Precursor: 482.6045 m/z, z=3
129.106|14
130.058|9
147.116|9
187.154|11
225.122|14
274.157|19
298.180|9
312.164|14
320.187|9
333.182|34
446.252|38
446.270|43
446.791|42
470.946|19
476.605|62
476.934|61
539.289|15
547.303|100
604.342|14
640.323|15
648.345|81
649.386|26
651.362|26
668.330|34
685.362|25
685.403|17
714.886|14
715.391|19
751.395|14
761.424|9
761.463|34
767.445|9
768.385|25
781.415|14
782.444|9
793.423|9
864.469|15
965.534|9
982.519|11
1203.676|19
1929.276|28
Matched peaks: 333.182 is y3 +GEK, 446.270 is y4 +I, 547.303 is y5 +T, 274.157 is y5++, 648.345 is y6 +T, 761.424 is y7 +L, 685.362 is b5, 225.122 is b2-NH3, 539.289 is b4-NH3, 668.330 is b5-NH3, 781.415 is b6-NH3, 982.519 is b8-H2O, 476.605 is p-H2O+++, 476.934 is p-NH3+++
Top candidate: QLKWELTTIGEK
ID confidence: good
Other contenders: none in contention
Chemical formula: C66H108N16O20
Calculated mass: 1444.7926 Da
Error: -0.6 ppm
Intensity explained: 52%
Bonds covered: 5 of 11
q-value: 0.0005
Protein: Autophagy-related protein 9 (D915_003289, A0A4E0RUF8)
Position in protein: 614-625
Species: Fasciola hepatica
Neutral mass: 1444.792 Da
Residues the ladder does not order: Q1-E5, G10-K12

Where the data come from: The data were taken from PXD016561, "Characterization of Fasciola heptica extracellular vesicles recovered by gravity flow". Sample organism: Fasciola hepatica. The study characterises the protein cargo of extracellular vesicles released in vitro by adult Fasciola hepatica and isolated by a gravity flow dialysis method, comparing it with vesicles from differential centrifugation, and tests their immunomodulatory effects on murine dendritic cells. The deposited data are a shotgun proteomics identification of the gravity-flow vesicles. Experimental condition: material: extracellular vesicles from excretory-secretory products; time: adult stage, 5 h culture; extract: gravity flow dialysis isolation. Protein cleavage by trypsin.